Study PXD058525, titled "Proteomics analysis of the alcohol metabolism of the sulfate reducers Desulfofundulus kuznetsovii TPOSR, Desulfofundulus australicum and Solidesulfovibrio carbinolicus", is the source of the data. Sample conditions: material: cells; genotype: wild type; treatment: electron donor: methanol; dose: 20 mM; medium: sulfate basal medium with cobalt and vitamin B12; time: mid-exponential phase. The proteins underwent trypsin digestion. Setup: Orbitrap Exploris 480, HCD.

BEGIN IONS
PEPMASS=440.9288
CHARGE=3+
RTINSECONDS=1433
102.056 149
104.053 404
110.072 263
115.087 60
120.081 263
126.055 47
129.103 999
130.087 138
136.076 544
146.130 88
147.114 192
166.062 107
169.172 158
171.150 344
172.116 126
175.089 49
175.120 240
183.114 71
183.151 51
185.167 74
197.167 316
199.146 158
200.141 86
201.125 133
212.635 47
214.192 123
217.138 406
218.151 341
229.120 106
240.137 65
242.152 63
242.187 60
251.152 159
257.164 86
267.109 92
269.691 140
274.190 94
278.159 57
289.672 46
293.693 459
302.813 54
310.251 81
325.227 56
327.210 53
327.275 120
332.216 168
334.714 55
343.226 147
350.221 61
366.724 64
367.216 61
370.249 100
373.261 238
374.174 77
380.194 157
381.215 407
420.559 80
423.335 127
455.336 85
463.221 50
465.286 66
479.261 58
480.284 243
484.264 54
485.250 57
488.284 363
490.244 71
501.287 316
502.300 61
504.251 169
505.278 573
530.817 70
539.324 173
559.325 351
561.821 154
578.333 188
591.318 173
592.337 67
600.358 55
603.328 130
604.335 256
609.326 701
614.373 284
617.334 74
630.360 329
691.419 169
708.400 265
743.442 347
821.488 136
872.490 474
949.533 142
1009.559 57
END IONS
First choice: VVIHEIAADVVR - almost certain
Share of listed intensity explained: 30%; Bonds covered: 10 of 11; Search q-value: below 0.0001; Protein: Translocation and assembly module TamB C-terminal domain-containing protein (C3Y92_15395, A0A4P6I3R0); Position in protein: 113-124; Measured neutral mass: 1319.765 Da; Residues the ladder does not order: none
Peak annotations: y(1) 175.120 | y(2) 274.190 | y(3) 373.261 | y(4) 488.284 | y(5) 559.325 | y(6) 630.360 | y(7) 743.442 | y(8) 872.490 | y(9) 1009.559 | y(9)++ 505.278 | y(10)++ 561.821 | b(2) 199.146 | b(5) 578.333 | b(5)++ 289.672 | b(6) 691.419 | y(2)-NH3 257.164 | a(2) 171.150 | VIH internal 350.221 | IHE internal 380.194 | imm(E) 102.056 | imm(H) 110.072